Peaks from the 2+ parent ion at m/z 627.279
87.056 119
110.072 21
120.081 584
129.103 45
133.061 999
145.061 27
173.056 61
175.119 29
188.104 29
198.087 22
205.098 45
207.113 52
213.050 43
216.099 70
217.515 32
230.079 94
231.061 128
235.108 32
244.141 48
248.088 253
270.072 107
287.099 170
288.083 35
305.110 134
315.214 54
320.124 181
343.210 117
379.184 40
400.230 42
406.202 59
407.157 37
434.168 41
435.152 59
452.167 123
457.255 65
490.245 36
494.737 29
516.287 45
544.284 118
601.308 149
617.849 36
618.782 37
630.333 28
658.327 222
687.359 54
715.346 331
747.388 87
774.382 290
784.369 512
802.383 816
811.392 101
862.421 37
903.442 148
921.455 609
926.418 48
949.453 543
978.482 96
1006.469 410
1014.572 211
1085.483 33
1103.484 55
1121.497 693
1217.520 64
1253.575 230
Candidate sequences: {"RSVGGSGGGSFGDN": 0.99}
Mods: none | Monoisotopic mass: 1252.5432 Da | Explained intensity: 83% | Backbone bonds with an ion: 12 of 13 | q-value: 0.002 | From protein: Prelamin-A/C (LMNA, P02545) | Location: 627-640 | Precursor neutral mass: 1252.543 Da | Order not shown by the fragments: R1-S2
Matched peaks:
87.056 119 immonium N
110.072 21 unknown
120.081 584 immonium F
129.103 45 unknown
133.061 999 y1
145.061 27 internal-GS
173.056 61 internal-GD
175.119 29 unknown
188.104 29 unknown
198.087 22 unknown
205.098 45 internal-FG
207.113 52 internal-SF-CO
213.050 43 unknown
216.099 70 unknown
217.515 32 unknown
230.079 94 y2-H2O
231.061 128 y2-NH3
235.108 32 internal-SF
244.141 48 b2
248.088 253 y2
270.072 107 unknown
287.099 170 y3-H2O
288.083 35 y3-NH3
305.110 134 y3
315.214 54 a3
320.124 181 internal-FGD
343.210 117 b3
379.184 40 unknown
400.230 42 b4
406.202 59 unknown
407.157 37 internal-SFGD
434.168 41 y4-H2O
435.152 59 y4-NH3
452.167 123 unknown
457.255 65 b5
490.245 36 unknown
494.737 29 b12-H2O^2+
516.287 45 a6
544.284 118 b6
601.308 149 b7
617.849 36 unknown
618.782 37 unknown
630.333 28 a8
658.327 222 b8
687.359 54 a9
715.346 331 b9
747.388 87 unknown
774.382 290 a10
784.369 512 b10-H2O
802.383 816 b10
811.392 101 unknown
862.421 37 unknown
903.442 148 unknown
921.455 609 a11
926.418 48 unknown
949.453 543 b11
978.482 96 a12
1006.469 410 b12
1014.572 211 unknown
1085.483 33 unknown
1103.484 55 b13-H2O
1121.497 693 b13
1217.520 64 unknown
1253.575 230 unknown

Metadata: Species: Homo sapiens. Conditions of this sample: extract: MHC class I immunoprecipitated peptides. The analysis was done without digesting the sample with a protease. The experiment used orbitrap as its mass spectrometer.